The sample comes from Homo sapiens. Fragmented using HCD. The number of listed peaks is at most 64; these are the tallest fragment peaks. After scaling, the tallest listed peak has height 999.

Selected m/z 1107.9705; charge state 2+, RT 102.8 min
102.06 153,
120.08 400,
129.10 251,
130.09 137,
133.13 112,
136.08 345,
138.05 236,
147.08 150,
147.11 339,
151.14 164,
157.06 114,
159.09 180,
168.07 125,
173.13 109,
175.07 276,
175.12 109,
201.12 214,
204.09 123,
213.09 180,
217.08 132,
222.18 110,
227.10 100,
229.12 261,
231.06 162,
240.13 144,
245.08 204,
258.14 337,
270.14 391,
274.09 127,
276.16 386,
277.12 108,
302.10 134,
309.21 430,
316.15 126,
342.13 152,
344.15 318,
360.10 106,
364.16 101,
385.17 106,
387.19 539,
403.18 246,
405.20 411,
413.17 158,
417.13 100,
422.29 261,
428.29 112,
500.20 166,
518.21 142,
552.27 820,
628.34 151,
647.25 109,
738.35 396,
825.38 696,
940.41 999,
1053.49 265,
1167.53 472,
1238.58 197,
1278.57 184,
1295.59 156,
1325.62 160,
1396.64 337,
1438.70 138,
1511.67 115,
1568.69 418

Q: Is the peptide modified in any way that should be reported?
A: The answer is no.

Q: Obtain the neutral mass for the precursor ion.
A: 2213.926 Da [(m/z − 1.00728) × 2].

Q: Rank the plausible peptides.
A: SSLDDEGDTQNIDSWFEEK
How sure: very strong, 99%

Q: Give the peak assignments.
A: 102.06 immonium E, 120.08 immonium F, 129.10 y1-H2O, 130.09 y1-NH3, 147.08 a2, 147.11 y1, 157.06 b2-H2O, 159.09 immonium W, 173.13 int SL-CO, 175.07 b2, 201.12 int SL, 217.08 int DT, 229.12 int LD, 231.06 int DD, 245.08 int DE, 258.14 y2-H2O, 270.14 b3-H2O, 276.16 y2, 277.12 int FE, 302.10 int DEG, 316.15 int SLD, 344.15 int LDD, 360.10 int DDE, 385.17 b4-H2O, 387.19 y3-H2O, 403.18 b4, 405.20 y3, 417.13 int DDEG, 500.20 b5-H2O, 518.21 b5, 552.27 y4, 647.25 b6, 738.35 y5, 825.38 y6, 940.41 y7, 1053.49 y8, 1167.53 y9, 1278.57 y10-NH3, 1295.59 y10, 1396.64 y11, 1511.67 y12, 1568.69 y13

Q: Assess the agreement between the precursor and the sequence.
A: With a calculated m/z of 1107.9691, the error comes to +1.3 ppm.

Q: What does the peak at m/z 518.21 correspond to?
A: m/z: 518.21 | Ion: b5 | Description: the first 5 residues (SSLDD), charge 1+

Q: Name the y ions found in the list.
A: y1, y2, y3, y4, y5, y6, y7, y8, y9, y10, y11, y12 and y13.